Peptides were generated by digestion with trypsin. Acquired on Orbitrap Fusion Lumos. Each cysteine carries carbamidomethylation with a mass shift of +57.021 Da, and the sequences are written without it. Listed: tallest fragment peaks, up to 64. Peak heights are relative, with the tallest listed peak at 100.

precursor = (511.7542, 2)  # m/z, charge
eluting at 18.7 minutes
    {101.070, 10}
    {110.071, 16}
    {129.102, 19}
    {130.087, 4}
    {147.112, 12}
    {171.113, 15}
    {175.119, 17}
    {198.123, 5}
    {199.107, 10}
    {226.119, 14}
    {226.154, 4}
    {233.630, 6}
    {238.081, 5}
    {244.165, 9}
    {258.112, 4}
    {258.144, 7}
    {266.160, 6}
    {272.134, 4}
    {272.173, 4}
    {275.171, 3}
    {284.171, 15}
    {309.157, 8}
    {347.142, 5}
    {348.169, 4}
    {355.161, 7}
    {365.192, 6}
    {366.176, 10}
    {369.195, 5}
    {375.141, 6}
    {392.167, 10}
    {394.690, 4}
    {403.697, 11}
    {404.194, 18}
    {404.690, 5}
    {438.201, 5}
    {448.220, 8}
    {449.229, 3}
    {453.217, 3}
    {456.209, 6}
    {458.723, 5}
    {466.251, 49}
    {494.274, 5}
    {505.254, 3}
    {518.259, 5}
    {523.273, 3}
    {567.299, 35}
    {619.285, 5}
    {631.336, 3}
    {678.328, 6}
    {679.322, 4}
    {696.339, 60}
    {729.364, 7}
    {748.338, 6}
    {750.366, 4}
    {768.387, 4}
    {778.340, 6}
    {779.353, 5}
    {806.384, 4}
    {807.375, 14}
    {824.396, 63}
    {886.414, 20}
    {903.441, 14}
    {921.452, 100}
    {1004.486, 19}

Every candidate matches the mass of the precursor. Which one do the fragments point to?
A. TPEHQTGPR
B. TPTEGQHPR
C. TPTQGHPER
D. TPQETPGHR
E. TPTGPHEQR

D, TPQETPGHR. Matches among the b and y ions: 5 for A, 5 for B, 4 for C, 10 for D and 4 for E.

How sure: 99%
Peak labels: 921.452: y8; 824.396: y7; 696.339: y6; 466.251: y4; 567.299: y5; 404.194: y7-NH3 2+; 175.119: y1; 110.071: immonium H; 171.113: a2; 226.119: internal-PQ; 903.441: y8-H2O; 807.375: y7-NH3; 403.697: y7-H2O 2+; 199.107: b2; 101.070: immonium Q; 309.157: b3-H2O; 355.161: internal-PQE; 456.209: b4; 233.630: y4 2+; 678.328: y6-H2O; 369.195: y3; 198.123: internal-PQ-CO; 438.201: b4-H2O; 806.384: y7-H2O; 679.322: y6-NH3; 449.229: y4-NH3